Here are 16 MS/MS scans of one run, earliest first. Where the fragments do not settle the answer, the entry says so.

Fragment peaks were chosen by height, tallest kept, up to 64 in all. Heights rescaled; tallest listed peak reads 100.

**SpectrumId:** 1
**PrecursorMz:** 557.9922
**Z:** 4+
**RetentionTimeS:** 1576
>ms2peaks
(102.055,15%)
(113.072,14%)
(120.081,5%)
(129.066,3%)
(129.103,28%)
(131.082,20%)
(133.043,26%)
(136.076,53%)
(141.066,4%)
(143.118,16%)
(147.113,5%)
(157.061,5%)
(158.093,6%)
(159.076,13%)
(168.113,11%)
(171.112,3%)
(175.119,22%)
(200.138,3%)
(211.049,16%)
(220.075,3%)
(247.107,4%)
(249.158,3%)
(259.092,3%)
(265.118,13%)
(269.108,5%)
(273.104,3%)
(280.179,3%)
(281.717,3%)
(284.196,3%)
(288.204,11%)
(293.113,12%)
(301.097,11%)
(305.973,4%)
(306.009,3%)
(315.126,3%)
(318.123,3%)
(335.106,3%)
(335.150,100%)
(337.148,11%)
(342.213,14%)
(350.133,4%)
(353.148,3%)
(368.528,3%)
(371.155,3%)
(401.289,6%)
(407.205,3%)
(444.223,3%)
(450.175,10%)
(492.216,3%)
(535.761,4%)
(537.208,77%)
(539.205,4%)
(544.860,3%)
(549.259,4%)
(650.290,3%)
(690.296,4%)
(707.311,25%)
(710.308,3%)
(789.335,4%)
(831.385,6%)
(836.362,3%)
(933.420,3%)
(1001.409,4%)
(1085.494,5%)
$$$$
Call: GTC(cam)SSAKDKYEYEGISDC(cam)R as its M+3 isotope 0.99
Calculated mass: 2224.9365 Da
Neutral mass: 2227.940 Da (M+3 peak)
Residues whose order the peaks leave open: G1-T2, C3-D8, K9-Y12
Fragment ions: y1 at 175.119, y2 at 335.150, y3 at 450.175, y4 at 537.208, y4++ at 269.108, y5 at 650.290, y6 at 707.311, y7 at 836.362, y11++ at 710.308, b2 at 159.076, y1-NH3 at 158.093, y2-NH3 at 318.123, y6-NH3 at 690.296, b2-H2O at 141.066, b3-H2O at 301.097, a2 at 131.082, int GI-CO at 143.118, int GI at 171.112, int AK at 200.138, int YE-CO at 265.118, int YE at 293.113, int YEG at 350.133, immonium E at 102.055, immonium C(cam) at 133.043, immonium Y at 136.076

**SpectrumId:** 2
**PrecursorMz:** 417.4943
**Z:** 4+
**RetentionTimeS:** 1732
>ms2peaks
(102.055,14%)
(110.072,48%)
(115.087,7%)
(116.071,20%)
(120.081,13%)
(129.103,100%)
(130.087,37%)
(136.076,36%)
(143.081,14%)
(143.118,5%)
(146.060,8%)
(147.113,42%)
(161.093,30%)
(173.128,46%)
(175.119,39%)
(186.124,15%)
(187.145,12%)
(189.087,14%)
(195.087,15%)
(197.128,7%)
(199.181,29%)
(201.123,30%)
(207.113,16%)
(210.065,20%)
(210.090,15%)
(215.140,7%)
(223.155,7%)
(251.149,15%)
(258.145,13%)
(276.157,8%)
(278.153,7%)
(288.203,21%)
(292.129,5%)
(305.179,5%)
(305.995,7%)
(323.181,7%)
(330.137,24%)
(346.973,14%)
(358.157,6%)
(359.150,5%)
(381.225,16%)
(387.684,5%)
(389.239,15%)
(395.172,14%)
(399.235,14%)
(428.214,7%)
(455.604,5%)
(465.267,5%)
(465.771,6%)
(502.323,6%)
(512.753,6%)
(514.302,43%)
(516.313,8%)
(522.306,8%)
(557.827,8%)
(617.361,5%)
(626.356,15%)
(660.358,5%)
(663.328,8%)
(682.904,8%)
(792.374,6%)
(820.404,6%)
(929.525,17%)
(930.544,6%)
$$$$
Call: TSLLHGKPSDKIIEK as its M+1 isotope 0.99
Calculated mass: 1664.9461 Da
Neutral mass: 1665.948 Da (M+1 peak)
Residues whose order the peaks leave open: G6-K7, P8-K11
Fragment ions: y1 at 147.113, y2 at 276.157, y3 at 389.239, y4 at 502.323, y8 at 929.525, y8++ at 465.267, y10++ at 557.827, y11++ at 626.356, y12++ at 682.904, y12+++ at 455.604, y14+++ at 522.306, b2 at 189.087, y1-H2O at 129.103, y1-NH3 at 130.087, y2-H2O at 258.145, a2 at 161.093, int HGK at 323.181, int KPSD at 428.214, immonium E at 102.055, immonium H at 110.072, y8++ iso1 at 465.771

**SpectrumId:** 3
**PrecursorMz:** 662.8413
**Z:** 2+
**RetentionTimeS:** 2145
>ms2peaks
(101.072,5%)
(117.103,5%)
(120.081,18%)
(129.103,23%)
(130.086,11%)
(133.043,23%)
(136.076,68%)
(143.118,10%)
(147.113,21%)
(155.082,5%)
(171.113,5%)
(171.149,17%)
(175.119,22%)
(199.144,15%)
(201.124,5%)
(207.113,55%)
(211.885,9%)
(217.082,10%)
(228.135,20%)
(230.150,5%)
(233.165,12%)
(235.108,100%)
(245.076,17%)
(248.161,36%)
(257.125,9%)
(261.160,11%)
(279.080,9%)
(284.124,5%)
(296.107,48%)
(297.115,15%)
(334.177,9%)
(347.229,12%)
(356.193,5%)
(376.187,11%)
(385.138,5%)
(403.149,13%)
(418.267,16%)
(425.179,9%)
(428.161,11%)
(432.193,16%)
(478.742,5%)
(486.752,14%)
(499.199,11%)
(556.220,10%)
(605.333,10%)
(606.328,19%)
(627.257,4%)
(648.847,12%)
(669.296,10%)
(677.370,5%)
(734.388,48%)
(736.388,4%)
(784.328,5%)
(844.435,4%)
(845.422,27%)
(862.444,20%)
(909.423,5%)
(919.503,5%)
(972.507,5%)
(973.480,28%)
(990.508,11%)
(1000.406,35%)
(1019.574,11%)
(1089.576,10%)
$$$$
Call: YAVQQGAGMAVTK as its M+1 isotope 0.99
Calculated mass: 1322.6653 Da
Neutral mass: 1323.668 Da (M+1 peak)
Residues whose order the peaks leave open: Y1-A2, G8-M9
Fragment ions: y1 at 147.113, y2 at 248.161, y3 at 347.229, y4 at 418.267, y6 at 606.328, y7 at 677.370, y8 at 734.388, y9 at 862.444, y10 at 990.508, y11 at 1089.576, b2 at 235.108, b3 at 334.177, y1-H2O at 129.103, y1-NH3 at 130.086, y2-H2O at 230.150, y9-H2O at 844.435, y9-NH3 at 845.422, y10-NH3 at 973.480, y10-H2O++ at 486.752, a2 at 207.113, int AV-CO at 143.118, int AV at 171.113, int VT at 201.124, int VQ at 228.135, int QQ at 257.125, int VQQ at 356.193, immonium Q at 101.072, immonium Y at 136.076

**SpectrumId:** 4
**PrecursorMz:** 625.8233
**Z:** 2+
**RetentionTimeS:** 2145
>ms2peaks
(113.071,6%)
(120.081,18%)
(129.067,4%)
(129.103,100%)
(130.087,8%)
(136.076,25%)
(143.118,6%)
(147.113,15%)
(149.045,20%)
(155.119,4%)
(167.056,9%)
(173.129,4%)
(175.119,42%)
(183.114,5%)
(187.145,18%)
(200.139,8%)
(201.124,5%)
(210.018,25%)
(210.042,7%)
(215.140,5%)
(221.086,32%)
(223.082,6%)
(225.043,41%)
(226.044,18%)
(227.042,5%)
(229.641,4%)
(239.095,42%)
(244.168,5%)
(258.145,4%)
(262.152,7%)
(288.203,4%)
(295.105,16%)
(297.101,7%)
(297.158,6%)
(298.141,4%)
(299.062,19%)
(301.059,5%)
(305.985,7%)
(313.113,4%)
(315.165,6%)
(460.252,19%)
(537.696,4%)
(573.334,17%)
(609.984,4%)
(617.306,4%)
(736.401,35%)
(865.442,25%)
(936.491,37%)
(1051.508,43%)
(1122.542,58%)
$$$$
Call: KAN(deam)AEYIGLDR 0.99
Calculated mass: 1249.6303 Da
Neutral mass: 1249.632 Da
Residues whose order the peaks leave open: G8-D10
Fragment ions: y1 at 175.119, y4 at 460.252, y5 at 573.334, y6 at 736.401, y7 at 865.442, y8 at 936.491, y9 at 1051.508, y10 at 1122.542, b2 at 200.139, b3 at 315.165, b2-NH3 at 183.114, b3-H2O at 297.158, b3-NH3 at 298.141, p-NH3++ at 617.306, immonium Y at 136.076

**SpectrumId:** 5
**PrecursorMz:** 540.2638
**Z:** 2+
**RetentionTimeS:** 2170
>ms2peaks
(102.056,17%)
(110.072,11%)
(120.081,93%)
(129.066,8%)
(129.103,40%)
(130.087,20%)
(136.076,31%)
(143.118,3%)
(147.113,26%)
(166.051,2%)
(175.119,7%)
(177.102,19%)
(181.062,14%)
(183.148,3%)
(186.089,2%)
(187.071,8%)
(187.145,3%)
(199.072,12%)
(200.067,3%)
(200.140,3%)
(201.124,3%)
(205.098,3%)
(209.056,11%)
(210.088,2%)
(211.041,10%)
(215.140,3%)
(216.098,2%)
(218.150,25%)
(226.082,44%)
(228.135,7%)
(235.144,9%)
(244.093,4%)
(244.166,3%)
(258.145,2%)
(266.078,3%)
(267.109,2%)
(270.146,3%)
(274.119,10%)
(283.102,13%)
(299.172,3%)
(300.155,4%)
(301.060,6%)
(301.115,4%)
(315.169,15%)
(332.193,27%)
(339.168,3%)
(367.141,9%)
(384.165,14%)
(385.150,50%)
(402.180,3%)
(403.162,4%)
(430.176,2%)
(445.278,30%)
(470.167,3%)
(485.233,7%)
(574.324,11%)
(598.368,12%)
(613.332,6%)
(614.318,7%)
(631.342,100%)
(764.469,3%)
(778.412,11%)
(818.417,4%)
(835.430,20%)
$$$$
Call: ENGFGELNAK as its M+1 isotope 0.99
Calculated mass: 1077.5091 Da
Neutral mass: 1078.513 Da (M+1 peak)
Residues whose order the peaks leave open: E1-N2
Fragment ions: y1 at 147.113, y2 at 218.150, y3 at 332.193, y4 at 445.278, y5 at 574.324, y6 at 631.342, y7 at 778.412, y8 at 835.430, b2 at 244.093, b3 at 301.115, y1-H2O at 129.103, y1-NH3 at 130.087, y2-H2O at 200.140, y2-NH3 at 201.124, y3-NH3 at 315.169, y6-H2O at 613.332, y6-NH3 at 614.318, b2-H2O at 226.082, b3-H2O at 283.102, b4-H2O at 430.176, a1 at 102.056, a2 at 216.098, int GF-CO at 177.102, int NA at 186.089, int GE at 187.071, int GF at 205.098, int LN at 228.135, int LNA at 299.172, int GEL at 300.155, immonium F at 120.081

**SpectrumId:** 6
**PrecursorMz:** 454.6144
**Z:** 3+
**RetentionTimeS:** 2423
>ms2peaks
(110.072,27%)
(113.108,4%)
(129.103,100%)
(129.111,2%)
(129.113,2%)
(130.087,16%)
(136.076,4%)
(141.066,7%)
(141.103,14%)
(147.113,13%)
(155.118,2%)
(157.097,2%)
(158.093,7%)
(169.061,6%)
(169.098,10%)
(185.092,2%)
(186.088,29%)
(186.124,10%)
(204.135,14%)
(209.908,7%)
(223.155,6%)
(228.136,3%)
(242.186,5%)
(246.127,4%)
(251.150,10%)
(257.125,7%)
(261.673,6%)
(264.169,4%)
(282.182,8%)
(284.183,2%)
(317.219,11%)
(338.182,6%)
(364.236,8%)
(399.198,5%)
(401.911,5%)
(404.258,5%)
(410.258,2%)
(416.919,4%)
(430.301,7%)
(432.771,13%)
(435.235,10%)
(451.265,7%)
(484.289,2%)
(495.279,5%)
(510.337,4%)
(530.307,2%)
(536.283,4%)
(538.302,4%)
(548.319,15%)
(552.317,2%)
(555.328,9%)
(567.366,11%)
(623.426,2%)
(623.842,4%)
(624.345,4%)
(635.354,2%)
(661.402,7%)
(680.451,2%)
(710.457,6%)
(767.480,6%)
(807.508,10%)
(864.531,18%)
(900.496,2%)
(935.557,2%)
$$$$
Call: (cam)-LKANAPSLHIIK 0.45 / LK(cam)ANAPSLHIIK 0.20
Neutral mass: 1360.821 Da
Fragment ions, taking the likeliest candidate: y1 at 147.113, y4 at 510.337, y5 at 623.426, y6 at 710.457, y7 at 807.508, y7++ at 404.258, b4 at 484.289, b5 at 555.328, b9++ at 495.279, y1-H2O at 129.103, y1-NH3 at 130.087, y2-H2O at 242.186, b2-NH3 at 282.182, b2-H2O++ at 141.103, b5-NH3 at 538.302, b6-NH3 at 635.354, int ANA at 257.125, int SLH at 338.182, int LHI at 364.236, int PSLH at 435.235, int SLHI at 451.265, int PSLHI at 548.319, int PSLHII at 661.402, immonium H at 110.072

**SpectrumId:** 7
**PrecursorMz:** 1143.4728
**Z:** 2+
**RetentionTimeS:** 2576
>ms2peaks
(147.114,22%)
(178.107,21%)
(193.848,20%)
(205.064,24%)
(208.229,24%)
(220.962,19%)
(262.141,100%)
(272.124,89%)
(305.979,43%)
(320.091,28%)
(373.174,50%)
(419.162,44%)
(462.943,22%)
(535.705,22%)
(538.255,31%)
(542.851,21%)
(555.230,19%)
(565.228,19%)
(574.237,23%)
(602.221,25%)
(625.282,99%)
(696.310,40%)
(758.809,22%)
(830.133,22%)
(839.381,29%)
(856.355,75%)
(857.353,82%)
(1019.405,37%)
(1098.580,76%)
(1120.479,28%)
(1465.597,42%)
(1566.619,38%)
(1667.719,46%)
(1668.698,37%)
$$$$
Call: VDGM(ox)QATTTEN(deam)TYC(cam)ASFEDK as its M+1 isotope 0.85 / VDGM(ox)QATTTENTYC(cam)ASFEDK as its M+2 isotope 0.05
Calculated mass: 2283.9148 Da
Neutral mass: 2284.931 Da (M+1 peak)
Residues whose order the peaks leave open: V1-G3, Q5-T7, T9-N11, F17-E18
Fragment ions, taking the likeliest candidate: y1 at 147.114, y2 at 262.141, y4 at 538.255, y5 at 625.282, y6 at 696.310, y7 at 856.355, y8 at 1019.405, y9 at 1120.479, y12 at 1465.597, y13 at 1566.619, b3 at 272.124, b4 at 419.162, y3-H2O at 373.174, int GM(ox) at 205.064, int DGM(ox) at 320.091, y7 iso1 at 857.353

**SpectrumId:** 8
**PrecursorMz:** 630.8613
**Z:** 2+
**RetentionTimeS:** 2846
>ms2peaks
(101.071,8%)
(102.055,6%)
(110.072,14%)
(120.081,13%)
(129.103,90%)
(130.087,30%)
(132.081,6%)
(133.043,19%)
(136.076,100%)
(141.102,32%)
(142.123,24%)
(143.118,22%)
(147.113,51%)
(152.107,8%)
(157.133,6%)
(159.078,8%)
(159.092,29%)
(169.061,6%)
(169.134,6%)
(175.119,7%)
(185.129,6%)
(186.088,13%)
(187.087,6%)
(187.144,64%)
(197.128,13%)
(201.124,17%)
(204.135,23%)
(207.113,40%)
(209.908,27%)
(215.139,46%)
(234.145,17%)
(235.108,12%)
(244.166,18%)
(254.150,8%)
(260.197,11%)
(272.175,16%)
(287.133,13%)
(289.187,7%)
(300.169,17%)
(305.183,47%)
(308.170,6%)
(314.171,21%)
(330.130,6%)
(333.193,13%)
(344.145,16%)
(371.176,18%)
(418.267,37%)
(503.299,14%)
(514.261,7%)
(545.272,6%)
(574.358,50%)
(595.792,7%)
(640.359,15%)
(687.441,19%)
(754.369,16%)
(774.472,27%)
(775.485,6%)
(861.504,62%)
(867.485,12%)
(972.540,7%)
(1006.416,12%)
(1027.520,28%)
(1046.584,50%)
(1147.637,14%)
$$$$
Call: LTGQSSIGVITGK 0.99
Calculated mass: 1259.7085 Da
Neutral mass: 1259.708 Da
Residues whose order the peaks leave open: G3-Q4, G8-V9
Fragment ions: y1 at 147.113, y2 at 204.135, y3 at 305.183, y4 at 418.267, y6 at 574.358, y7 at 687.441, y8 at 774.472, y9 at 861.504, y11 at 1046.584, y12 at 1147.637, b2 at 215.139, y1-H2O at 129.103, y1-NH3 at 130.087, y10-NH3 at 972.540, b2-H2O at 197.128, b3-H2O at 254.150, a2 at 187.144, a3 at 244.166, int TG at 159.078, int GQ at 186.088, int SI at 201.124, int TGQ at 287.133, immonium Q at 101.071

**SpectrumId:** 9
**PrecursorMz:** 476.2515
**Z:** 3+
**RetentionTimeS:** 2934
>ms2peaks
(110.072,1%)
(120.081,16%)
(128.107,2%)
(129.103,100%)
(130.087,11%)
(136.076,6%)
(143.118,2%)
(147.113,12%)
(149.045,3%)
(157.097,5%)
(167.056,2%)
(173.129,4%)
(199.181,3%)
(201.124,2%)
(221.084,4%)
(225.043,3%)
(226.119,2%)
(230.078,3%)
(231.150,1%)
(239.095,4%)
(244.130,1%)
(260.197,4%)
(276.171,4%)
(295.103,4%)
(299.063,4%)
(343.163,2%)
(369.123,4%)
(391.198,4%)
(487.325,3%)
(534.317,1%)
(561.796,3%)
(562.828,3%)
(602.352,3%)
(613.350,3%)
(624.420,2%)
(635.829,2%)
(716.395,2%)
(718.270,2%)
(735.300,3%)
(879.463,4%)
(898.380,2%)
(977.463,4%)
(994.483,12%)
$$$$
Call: GVFKDYNDNLIK as its M+1 isotope 0.99
Calculated mass: 1424.7300 Da
Neutral mass: 1425.733 Da (M+1 peak)
Residues whose order the peaks leave open: G1-V2, N9-L10
Fragment ions: y1 at 147.113, y2 at 260.197, y4 at 487.325, y5 at 602.352, y6 at 716.395, y7 at 879.463, y8 at 994.483, y9++ at 561.796, b2 at 157.097, y1-NH3 at 130.087, y8-NH3 at 977.463, a2 at 129.103, a3 at 276.171, int ND at 230.078, int KD at 244.130, int DNL at 343.163, int FKD at 391.198, immonium F at 120.081, immonium Y at 136.076

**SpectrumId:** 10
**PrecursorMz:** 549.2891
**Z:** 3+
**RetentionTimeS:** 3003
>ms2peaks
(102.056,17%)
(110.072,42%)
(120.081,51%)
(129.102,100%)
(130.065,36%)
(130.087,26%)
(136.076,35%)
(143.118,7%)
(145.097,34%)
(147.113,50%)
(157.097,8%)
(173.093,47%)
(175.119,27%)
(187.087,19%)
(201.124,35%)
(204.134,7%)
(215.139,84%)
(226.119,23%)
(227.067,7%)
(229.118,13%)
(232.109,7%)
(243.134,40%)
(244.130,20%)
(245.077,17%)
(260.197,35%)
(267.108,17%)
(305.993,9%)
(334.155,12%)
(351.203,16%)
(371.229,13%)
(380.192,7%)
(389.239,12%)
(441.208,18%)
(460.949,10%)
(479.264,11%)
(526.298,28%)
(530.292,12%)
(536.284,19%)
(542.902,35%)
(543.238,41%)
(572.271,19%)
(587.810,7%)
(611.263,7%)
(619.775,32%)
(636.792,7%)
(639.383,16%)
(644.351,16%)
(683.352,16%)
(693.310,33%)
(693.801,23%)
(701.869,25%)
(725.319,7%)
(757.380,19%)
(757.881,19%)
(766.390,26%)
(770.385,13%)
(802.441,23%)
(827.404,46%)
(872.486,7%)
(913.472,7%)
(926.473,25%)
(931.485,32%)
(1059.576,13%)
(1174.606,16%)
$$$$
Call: IEDLDKEYLHELK as its M+1 isotope 0.99
Calculated mass: 1643.8407 Da
Neutral mass: 1644.845 Da (M+1 peak)
Residues whose order the peaks leave open: none
Fragment ions: y1 at 147.113, y2 at 260.197, y3 at 389.239, y4 at 526.298, y5 at 639.383, y6 at 802.441, y7 at 931.485, y8 at 1059.576, y8++ at 530.292, y9 at 1174.606, y9++ at 587.810, y10++ at 644.351, y11++ at 701.869, y12++ at 766.390, b2 at 243.134, y1-H2O at 129.102, y1-NH3 at 130.087, y3-H2O at 371.229, y7-H2O at 913.472, y12-H2O++ at 757.380, y12-NH3++ at 757.881, a2 at 215.139, int LHE at 380.192, immonium E at 102.056, immonium H at 110.072, immonium Y at 136.076

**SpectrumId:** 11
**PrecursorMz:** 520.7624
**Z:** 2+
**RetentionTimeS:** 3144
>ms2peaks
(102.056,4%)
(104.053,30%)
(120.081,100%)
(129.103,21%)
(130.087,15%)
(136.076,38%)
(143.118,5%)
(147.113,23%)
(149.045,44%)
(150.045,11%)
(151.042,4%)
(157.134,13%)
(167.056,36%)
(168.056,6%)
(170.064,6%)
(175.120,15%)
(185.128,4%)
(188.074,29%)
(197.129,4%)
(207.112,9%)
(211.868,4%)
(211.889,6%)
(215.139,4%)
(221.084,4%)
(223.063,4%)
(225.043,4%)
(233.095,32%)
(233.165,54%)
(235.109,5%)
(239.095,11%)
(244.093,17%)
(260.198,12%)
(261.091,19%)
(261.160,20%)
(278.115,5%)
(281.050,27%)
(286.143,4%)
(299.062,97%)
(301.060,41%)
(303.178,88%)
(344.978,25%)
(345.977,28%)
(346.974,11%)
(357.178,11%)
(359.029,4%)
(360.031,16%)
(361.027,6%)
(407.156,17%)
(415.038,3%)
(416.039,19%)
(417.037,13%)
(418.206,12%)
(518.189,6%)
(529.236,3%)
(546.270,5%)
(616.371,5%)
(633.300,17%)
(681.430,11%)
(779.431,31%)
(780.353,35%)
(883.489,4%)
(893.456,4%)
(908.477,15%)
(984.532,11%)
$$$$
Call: FLFSQN(deam)QR 0.98
Calculated mass: 1039.5087 Da
Neutral mass: 1039.510 Da
Residues whose order the peaks leave open: none
Fragment ions: y1 at 175.120, y2 at 303.178, y3 at 418.206, y4 at 546.270, y5 at 633.300, y6 at 780.353, y7 at 893.456, b2 at 261.160, y4-NH3 at 529.236, a2 at 233.165, immonium F at 120.081

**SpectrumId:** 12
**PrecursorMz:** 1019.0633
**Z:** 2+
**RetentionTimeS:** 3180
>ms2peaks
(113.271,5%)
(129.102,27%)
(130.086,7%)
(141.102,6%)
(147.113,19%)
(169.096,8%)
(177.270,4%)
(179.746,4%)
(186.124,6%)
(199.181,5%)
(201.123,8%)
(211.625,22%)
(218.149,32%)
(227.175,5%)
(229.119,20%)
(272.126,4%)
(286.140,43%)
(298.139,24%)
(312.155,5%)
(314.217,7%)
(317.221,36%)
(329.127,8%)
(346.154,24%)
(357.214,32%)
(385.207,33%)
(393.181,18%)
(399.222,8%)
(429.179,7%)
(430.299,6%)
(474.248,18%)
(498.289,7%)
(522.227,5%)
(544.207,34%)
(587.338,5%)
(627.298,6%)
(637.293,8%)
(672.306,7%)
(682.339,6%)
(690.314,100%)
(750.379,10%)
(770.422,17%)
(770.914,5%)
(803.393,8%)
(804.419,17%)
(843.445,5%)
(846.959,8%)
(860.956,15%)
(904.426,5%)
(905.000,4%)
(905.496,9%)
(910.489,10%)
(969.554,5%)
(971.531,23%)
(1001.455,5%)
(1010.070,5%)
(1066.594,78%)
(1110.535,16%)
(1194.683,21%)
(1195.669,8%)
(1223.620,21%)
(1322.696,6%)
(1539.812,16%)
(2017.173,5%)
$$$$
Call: VEGVIC(cam)K(cam)KPTGAFYIVAK 0.90
Calculated mass: 2036.1129 Da
Neutral mass: 2036.112 Da
Residues whose order the peaks leave open: V1-E2, C6-K7, T10-Y14
Fragment ions: y1 at 147.113, y2 at 218.149, y3 at 317.221, y4 at 430.299, y9 at 969.554, y10 at 1066.594, y11 at 1194.683, y13 at 1539.812, y13++ at 770.422, y16++ at 905.000, b2 at 229.119, b3 at 286.140, b4 at 385.207, b5 at 498.289, b7 at 843.445, b8 at 971.531, b14++ at 804.419, b15++ at 860.956, b16++ at 910.489, y1-H2O at 129.102, y1-NH3 at 130.086, a2 at 201.123, a4 at 357.214, p-H2O++ at 1010.070, int K(cam)K at 314.217, int C(cam)K(cam) at 346.154, int EGVI at 399.222, int C(cam)K(cam)K at 474.248, int PTGAFY at 637.293, y16++ iso1 at 905.496

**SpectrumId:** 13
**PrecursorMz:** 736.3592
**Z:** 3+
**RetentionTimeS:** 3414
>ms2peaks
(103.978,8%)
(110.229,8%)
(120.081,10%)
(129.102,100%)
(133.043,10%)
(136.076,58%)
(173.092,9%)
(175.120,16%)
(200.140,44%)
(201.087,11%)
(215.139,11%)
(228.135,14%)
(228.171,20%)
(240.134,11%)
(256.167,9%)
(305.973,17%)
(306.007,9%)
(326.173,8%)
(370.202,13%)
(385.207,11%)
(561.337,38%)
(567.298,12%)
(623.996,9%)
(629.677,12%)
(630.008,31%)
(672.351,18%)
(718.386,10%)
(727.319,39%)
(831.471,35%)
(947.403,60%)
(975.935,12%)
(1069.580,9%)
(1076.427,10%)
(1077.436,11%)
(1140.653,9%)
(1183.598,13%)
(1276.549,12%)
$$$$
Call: KIAYNAGLVEAEGYC(cam)QYTR as its M+1 isotope 0.90
Calculated mass: 2205.0525 Da
Neutral mass: 2206.056 Da (M+1 peak)
Residues whose order the peaks leave open: K1-G7, E10-A11, G13-Y14, Q16-T18
Fragment ions: y1 at 175.120, y4 at 567.298, y5 at 727.319, y7 at 947.403, y8 at 1076.427, y10 at 1276.549, b7 at 718.386, b8 at 831.471, immonium C(cam) at 133.043, immonium Y at 136.076, y8 iso1 at 1077.436

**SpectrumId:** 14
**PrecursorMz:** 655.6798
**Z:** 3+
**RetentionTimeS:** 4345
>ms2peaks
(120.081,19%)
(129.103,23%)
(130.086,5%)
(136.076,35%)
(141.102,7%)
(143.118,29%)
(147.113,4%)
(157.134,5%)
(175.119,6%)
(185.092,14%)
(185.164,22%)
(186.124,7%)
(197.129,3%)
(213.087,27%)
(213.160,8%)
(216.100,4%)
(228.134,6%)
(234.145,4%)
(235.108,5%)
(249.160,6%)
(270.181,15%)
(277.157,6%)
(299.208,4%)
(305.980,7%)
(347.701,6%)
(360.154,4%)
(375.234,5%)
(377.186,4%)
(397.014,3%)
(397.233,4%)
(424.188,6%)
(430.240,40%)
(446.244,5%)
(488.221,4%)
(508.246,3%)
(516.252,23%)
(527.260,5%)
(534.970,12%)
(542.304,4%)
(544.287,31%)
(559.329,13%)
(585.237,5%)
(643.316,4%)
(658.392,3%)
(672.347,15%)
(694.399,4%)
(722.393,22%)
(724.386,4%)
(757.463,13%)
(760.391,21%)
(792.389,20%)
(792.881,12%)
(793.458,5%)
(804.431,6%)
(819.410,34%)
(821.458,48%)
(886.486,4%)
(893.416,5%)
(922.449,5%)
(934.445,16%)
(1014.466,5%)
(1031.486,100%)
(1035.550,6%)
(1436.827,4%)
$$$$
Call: (cam)-IKM(ox)IYVIPDFQNPTGR 0.65 / IK(cam)M(ox)IYVIPDFQNPTGR 0.10
Neutral mass: 1964.018 Da
Fragment ions, taking the likeliest candidate: y1 at 175.119, y4 at 430.240, y5 at 544.287, y6 at 672.347, y7 at 819.410, y8 at 934.445, y9 at 1031.486, y9++ at 516.252, y13++ at 760.391, b2 at 299.208, b3 at 446.244, b4 at 559.329, b5 at 722.393, b6 at 821.458, y5-NH3 at 527.260, y9-NH3 at 1014.466, b2-H2O++ at 141.102, b4-NH3 at 542.304, b5-CH4SO at 658.392, b6-CH4SO at 757.463, b6-NH3 at 804.431, a1 at 143.118, a5 at 694.399, int PD-CO at 185.092, int VI-CO at 185.164, int PD at 213.087, int VI at 213.160, int IY-CO at 249.160, int IY at 277.157, int PDF at 360.154, int M(ox)IY at 424.188, immonium F at 120.081, immonium Y at 136.076

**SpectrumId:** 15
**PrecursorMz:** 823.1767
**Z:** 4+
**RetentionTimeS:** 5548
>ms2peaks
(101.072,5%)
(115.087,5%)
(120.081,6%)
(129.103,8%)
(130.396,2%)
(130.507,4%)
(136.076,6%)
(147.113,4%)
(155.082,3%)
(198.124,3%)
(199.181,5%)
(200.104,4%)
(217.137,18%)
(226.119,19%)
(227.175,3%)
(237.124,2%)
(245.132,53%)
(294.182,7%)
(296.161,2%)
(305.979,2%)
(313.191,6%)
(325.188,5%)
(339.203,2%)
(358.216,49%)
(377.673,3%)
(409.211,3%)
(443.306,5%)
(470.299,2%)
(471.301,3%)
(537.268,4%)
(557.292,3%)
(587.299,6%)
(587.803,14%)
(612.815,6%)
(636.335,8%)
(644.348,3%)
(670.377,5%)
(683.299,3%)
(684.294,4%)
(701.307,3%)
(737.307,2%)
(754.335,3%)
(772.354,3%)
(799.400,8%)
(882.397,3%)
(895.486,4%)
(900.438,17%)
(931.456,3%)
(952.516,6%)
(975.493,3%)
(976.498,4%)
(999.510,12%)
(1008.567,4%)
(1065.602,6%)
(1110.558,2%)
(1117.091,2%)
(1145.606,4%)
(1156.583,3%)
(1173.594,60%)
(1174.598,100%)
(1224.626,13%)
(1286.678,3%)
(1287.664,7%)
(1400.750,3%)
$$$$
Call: QAIDGDTAQVGPQIAEKLDIPQVTYVQDFK as its M+2 isotope 0.50 / QAIDGDTAQVGPQ(deam)IAEKLDIPQVTYVQDFK as its M+1 isotope 0.40
Neutral mass: 3288.678 Da (M+2 peak)
Fragment ions, taking the likeliest candidate: y1 at 147.113, y2 at 294.182, y3 at 409.211, y4 at 537.268, y5 at 636.335, y6 at 799.400, y7 at 900.438, y8 at 999.510, y10 at 1224.626, y10++ at 612.815, b2 at 200.104, b3 at 313.191, b7 at 701.307, b8 at 772.354, y1-H2O at 129.103, y9-NH3 at 1110.558, b3-NH3 at 296.161, b7-H2O at 683.299, b7-NH3 at 684.294, b8-H2O at 754.335, b9-H2O at 882.397, a1 at 101.072, int PQV at 325.188, int PQI at 339.203, int KLDI at 470.299, immonium F at 120.081, immonium Y at 136.076

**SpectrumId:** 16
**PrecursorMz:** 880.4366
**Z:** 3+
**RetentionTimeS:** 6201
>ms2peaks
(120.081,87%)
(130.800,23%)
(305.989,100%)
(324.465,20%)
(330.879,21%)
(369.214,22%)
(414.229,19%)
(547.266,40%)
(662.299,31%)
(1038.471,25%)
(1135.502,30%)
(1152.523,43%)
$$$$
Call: VNSIIDNVEELFLNYNVDGDDLK as its M+1 isotope 0.60
Neutral mass: 2638.288 Da (M+1 peak)
Fragment ions: y5 at 547.266, y6 at 662.299, y9 at 1038.471, y10 at 1152.523, b4 at 414.229, y10-NH3 at 1135.502, immonium F at 120.081

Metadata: The specimen is from Clostridioides difficile 630. The sample: strain: 630; material: spores; extract: total spore proteins, urea 8 M. Digestion enzyme: trypsin. Data were collected with HCD fragmentation on Q Exactive HF.